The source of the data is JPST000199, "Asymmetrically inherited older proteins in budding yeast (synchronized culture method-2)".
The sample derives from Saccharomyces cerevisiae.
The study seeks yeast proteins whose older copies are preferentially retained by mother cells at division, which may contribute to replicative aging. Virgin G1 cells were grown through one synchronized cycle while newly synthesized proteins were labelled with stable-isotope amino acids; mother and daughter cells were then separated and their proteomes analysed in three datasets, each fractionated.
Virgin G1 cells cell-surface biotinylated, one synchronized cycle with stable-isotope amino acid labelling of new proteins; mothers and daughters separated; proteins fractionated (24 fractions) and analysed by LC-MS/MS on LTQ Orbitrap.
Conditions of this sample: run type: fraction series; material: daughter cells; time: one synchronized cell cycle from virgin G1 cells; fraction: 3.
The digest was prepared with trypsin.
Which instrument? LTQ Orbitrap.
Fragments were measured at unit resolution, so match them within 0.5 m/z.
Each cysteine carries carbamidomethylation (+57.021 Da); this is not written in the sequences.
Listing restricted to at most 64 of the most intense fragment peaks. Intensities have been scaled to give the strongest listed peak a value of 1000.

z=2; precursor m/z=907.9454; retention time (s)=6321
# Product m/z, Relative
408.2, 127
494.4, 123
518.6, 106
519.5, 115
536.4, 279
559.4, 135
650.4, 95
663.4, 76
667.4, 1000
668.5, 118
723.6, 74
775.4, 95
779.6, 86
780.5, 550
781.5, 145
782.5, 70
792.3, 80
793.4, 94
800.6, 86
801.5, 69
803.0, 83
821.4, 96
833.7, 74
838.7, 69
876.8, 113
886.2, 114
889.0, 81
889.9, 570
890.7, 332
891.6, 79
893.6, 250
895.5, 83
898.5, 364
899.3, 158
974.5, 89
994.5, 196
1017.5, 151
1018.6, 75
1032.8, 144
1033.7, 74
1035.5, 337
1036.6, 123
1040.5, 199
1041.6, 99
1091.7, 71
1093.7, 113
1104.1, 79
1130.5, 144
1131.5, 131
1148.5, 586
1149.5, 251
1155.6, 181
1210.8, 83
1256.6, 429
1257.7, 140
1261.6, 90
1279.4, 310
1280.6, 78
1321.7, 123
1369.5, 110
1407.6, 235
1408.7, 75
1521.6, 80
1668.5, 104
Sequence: MADQLTDFLIMQNFK (prob. 99%)
Precursor mass error: +1.1 ppm
Intensity explained: 63%
Cleavages seen: 10 of 14
Protein: ATP-dependent RNA helicase DBP1 (DBP1, P24784)
Measured neutral mass: 1813.876 Da
Residues the ladder does not order: M1-Q4, F14-K15
Annotation: 408.2 = y3, 536.4 = y4, 559.4 = b5, 650.4 = y5-17, 667.4 = y5, 668.5 = y5 isotope, 775.4 = b7, 780.5 = y6, 781.5 = y6 isotope, 833.7 = y14-18^2, 893.6 = y7, 898.5 = precursor-18^2, 1017.5 = b9-18, 1035.5 = b9, 1036.6 = b9 isotope, 1040.5 = y8, 1041.6 = y8 isotope, 1130.5 = b10-18, 1131.5 = b10-18 isotope, 1148.5 = b10, 1149.5 = b10 isotope, 1155.6 = y9, 1256.6 = y10, 1257.7 = y10 isotope, 1261.6 = b11-18, 1279.4 = b11, 1369.5 = y11, 1407.6 = b12, 1408.7 = b12 isotope, 1521.6 = b13